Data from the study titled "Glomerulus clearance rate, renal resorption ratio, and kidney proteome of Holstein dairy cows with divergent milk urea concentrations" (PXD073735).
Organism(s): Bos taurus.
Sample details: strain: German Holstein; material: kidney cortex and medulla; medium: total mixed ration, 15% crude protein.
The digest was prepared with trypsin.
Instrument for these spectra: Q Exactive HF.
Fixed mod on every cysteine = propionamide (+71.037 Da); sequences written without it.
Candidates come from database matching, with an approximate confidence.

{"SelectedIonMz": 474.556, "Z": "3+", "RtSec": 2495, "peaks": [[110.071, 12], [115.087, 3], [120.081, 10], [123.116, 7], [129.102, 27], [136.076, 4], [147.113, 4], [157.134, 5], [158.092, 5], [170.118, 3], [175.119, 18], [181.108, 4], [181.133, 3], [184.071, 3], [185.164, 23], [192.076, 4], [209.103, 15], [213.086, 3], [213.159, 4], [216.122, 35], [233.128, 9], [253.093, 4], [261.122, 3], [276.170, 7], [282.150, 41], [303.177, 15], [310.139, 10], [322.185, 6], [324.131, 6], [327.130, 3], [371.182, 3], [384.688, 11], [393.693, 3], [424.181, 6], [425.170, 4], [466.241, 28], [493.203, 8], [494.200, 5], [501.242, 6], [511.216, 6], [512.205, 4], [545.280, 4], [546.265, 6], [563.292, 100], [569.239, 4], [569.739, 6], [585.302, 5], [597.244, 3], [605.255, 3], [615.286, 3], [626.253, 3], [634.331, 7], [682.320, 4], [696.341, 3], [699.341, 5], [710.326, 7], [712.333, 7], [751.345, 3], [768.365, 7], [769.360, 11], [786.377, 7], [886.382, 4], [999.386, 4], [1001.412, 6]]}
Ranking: none found
Measured neutral mass: 1420.646 Da